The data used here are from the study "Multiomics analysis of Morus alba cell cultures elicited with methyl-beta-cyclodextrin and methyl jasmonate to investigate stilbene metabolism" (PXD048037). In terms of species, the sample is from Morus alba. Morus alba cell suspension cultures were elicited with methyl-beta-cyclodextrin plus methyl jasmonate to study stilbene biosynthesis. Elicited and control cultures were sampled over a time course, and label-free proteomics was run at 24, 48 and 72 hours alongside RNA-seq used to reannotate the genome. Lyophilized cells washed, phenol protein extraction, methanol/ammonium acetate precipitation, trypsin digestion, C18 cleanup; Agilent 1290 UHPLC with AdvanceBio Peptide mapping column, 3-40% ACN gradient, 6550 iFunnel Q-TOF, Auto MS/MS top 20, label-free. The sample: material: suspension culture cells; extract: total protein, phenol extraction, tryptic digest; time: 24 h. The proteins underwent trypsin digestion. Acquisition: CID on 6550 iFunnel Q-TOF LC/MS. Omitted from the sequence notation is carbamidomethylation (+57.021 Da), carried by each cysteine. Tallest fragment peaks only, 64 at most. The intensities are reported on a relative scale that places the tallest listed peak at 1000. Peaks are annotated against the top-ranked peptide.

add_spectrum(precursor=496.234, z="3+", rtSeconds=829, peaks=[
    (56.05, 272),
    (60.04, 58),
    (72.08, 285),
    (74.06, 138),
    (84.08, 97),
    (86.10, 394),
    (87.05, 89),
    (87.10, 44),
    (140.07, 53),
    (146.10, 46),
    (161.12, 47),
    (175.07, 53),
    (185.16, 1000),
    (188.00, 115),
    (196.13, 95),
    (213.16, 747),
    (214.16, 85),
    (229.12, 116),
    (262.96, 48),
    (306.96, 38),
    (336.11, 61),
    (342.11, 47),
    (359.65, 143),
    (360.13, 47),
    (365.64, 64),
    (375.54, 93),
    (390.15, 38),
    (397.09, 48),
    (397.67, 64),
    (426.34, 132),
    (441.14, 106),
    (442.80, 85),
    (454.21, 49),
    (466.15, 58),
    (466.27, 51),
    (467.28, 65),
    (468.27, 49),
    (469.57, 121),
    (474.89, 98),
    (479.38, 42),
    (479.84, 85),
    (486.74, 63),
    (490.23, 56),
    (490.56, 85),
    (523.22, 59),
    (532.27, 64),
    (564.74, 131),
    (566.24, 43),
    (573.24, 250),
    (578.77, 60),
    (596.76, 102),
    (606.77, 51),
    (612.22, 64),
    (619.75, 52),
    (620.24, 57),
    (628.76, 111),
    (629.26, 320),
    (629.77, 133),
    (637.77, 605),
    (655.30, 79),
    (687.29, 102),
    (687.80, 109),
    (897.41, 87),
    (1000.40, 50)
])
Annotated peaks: 466.27 is y3, 897.41 is y7, 573.24 is y9^2, 637.77 is y10^2, 687.29 is y11^2, 213.16 is b2, 564.74 is y9-NH3^2, 628.76 is y10-H2O^2, 629.26 is y10-NH3^2, 655.30 is y11-CH4SO^2, 185.16 is a2, 490.23 is p-H2O^3, 490.56 is p-NH3^3, 229.12 is int. VE, 60.04 is Imm-S, 72.08 is Imm-V, 86.10 is Imm-L/I, 87.10 is Imm-L/I+i
Ranked matches:
1. LVETM(+15.99)SNDDYRK: strong
Modifications: oxidation on M5 | Formula: C61H99N17O24S | Bond coverage: 5 of 11 | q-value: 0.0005 | Protein: NADP-dependent oxidoreductase domain-containing protein (L484_022319, W9QJ44) | Position in protein: 223-234 | Observed mass: 1485.680 Da | Order taken from the database: T4-M5, S6-D9, Y10-K12